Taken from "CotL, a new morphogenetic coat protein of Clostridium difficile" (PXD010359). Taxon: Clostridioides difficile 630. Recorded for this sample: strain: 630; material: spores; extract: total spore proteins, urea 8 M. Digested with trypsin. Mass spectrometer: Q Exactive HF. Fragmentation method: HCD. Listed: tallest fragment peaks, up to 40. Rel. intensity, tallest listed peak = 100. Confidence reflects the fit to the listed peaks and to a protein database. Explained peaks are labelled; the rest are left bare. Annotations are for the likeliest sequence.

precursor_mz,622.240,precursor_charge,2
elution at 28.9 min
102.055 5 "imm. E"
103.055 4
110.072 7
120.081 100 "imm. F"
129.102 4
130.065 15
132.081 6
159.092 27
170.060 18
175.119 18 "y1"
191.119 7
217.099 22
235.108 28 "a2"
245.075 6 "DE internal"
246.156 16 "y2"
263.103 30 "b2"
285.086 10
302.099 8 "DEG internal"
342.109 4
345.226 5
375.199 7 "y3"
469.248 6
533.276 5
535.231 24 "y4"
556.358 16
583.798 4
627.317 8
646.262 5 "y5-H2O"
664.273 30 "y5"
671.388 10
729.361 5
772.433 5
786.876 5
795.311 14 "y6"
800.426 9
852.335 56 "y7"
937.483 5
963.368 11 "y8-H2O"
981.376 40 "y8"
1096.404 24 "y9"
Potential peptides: {"FDEGMEC[Carbamidomethyl]EAR": "high, 99%"}
Elemental formula: C49H74N14O20S2
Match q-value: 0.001
Protein's organism: Clostridioides difficile
Observed mass: 1242.465 Da